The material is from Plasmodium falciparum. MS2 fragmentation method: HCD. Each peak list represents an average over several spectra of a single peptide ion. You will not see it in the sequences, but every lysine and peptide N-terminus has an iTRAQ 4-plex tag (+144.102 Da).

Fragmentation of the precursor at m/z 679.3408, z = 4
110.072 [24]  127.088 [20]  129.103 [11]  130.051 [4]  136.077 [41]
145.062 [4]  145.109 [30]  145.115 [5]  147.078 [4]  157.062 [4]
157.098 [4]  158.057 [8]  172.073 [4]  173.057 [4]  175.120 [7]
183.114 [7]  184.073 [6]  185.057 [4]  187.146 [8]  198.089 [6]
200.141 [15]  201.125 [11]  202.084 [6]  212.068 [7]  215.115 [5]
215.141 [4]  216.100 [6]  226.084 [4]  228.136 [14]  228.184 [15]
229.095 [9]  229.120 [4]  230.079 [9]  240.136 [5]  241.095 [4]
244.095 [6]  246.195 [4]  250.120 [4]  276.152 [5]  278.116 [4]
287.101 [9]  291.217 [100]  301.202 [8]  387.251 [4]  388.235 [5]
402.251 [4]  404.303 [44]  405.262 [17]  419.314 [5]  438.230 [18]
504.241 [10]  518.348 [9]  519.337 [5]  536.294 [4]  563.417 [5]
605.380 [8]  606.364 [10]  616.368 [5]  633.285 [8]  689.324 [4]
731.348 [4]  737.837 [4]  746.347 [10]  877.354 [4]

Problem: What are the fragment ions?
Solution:
291.217	y1 +K
404.303	y2 +L
518.348	y3 +N
605.380	y4 +S
276.152	b1 +M
504.241	b3 +NN
633.285	b4 +E
877.354	b6 +ED
689.324	b9(2+) +NNK
746.347	b10(2+) +N
737.837	b10-17(2+)
136.077	Y immonium
145.109	tag ion

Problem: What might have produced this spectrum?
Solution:
* MNNEEDNNKNINYDLSNLK	99%

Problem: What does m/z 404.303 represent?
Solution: The identity of the m/z 404.303 peak is y2: the last 2 residues (LK), charge 1+.

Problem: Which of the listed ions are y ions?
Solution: y1, y2, y3 and y4.

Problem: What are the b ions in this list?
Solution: b1, b3, b4, b6, b9 and b10.